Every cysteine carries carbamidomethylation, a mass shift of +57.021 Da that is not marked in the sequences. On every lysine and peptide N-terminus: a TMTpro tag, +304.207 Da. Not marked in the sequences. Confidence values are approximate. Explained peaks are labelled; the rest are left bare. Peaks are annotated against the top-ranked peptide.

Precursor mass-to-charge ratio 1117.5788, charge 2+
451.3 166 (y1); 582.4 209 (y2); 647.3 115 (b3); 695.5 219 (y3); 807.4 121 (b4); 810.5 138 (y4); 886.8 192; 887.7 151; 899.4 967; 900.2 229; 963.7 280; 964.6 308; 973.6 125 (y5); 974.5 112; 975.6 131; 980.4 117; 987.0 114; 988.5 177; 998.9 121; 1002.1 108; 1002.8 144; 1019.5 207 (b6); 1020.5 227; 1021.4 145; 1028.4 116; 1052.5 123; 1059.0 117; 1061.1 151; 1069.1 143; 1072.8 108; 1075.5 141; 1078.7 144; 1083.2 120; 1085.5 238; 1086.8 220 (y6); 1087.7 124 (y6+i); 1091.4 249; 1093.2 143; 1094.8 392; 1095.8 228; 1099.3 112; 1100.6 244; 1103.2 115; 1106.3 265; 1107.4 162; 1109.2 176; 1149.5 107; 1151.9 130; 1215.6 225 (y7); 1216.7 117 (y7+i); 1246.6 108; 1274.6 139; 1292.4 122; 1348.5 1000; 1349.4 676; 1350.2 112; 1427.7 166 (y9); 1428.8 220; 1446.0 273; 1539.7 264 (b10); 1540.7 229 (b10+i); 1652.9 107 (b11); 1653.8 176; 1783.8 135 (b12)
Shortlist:
#1 VENCPDELYDIMK, probability 99%
Modifications: only the fixed ones; Chemical formula: C85[13C]14H158N18[15N]4O31S2; Calculated monoisotopic mass: 2233.1256 Da; Bonds covered: 9 of 12; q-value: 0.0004; Protein: Tyrosine-protein kinase Lyn (LYN, P07948)

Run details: Taxonomy: Homo sapiens. Recorded for this sample: strain: HEK293A; material: cells; extract: streptavidin pulldown of biotinylated proteins; multiplexed conditions: Galphaq(Q209L)-TurboID, Galphaq(wild type)-TurboID, TurboID-CaaX control. The protein sample was treated with trypsin for digestion. Fragment spectra were generated by CID and measured on Orbitrap Fusion. Expect fragment mass errors of up to 0.5 m/z.